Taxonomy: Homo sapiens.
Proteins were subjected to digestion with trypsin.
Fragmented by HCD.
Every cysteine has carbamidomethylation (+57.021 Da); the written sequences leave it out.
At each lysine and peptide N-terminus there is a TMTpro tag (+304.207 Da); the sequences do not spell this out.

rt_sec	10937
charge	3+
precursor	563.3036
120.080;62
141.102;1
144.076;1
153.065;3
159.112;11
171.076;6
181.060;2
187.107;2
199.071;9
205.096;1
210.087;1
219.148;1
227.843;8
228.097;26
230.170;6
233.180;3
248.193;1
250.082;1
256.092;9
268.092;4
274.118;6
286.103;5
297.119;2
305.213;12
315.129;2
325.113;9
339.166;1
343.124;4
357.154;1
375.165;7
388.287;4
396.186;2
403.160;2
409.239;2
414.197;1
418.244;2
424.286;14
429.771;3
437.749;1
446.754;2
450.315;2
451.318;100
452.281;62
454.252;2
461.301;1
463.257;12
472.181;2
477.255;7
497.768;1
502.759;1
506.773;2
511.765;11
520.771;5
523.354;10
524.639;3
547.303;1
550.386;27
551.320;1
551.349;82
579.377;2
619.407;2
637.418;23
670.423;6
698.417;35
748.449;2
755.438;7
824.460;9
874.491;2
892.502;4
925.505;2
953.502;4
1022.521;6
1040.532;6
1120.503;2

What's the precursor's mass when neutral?
1686.889 Da; that is (m/z − 1.00728) times 3.

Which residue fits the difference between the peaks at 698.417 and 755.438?
The gap amounts to 57.021; the matching residue is glycine (G) at residue mass 57.021.

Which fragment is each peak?
immonium F 120.080
internal SV-28 159.112
internal SV 187.107
internal FG 205.096
whole tag 305.213
y5-98^2 418.244
a1 424.286
y6-98^2 446.754
y1 451.318
b1 452.281
a2 523.354
y2 550.386
b2 551.349
y3-18 619.407
y3 637.418
a3 670.423
b3 698.417
y4-18 748.449
b4 755.438
b5-98 824.460
y6-98 892.502
b6-98 953.502
b7-98 1040.532
b7-18 1120.503

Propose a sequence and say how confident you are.
* FVFGS(ph)ESVK: 99%

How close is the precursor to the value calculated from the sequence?
Theoretical m/z 563.3032; mass error +0.6 ppm.

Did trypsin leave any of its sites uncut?
No site was missed.

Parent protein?
RANBP2-like and GRIP domain-containing protein 1 (RGPD1, P0DJD0), residues 1523 to 1531; number of other genes with the same peptide: 4.